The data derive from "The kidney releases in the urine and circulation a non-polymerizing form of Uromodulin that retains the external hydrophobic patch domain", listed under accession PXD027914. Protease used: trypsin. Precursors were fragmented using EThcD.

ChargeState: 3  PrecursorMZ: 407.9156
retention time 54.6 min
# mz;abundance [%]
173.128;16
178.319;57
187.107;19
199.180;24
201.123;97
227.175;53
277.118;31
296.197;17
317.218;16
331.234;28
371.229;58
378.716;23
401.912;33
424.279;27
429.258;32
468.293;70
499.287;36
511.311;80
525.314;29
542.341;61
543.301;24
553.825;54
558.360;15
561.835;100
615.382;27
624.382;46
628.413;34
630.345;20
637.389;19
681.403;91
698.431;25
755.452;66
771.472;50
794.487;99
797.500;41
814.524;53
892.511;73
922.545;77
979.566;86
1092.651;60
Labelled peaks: 173.13 -> a2 | 201.12 -> b2 | 296.20 -> b3-18 | 317.22 -> y3 | 331.23 -> c3 | 401.91 -> p-18^3+ | 429.26 -> z4 | 468.29 -> c4 | 511.31 -> y10^2+ | 525.31 -> c5 | 542.34 -> z5 | 553.83 -> z11^2+ | 558.36 -> y5 | 561.84 -> y11^2+ | 615.38 -> y6 | 624.38 -> c6 | 681.40 -> c7 | 698.43 -> z7 | 755.45 -> z8 | 771.47 -> y8 | 794.49 -> c8 | 892.51 -> z9 | 922.55 -> c9 | 979.57 -> c10 | 1092.65 -> c11
Assignment: VTIHGVGLQGLK, 99%
Mods: none
Elemental formula: C55H96N16O15
Precursor mass error: +0.7 ppm
Matched intensity: 72%
Bond coverage: 11 of 11
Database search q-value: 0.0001
Precursor neutral mass: 1220.725 Da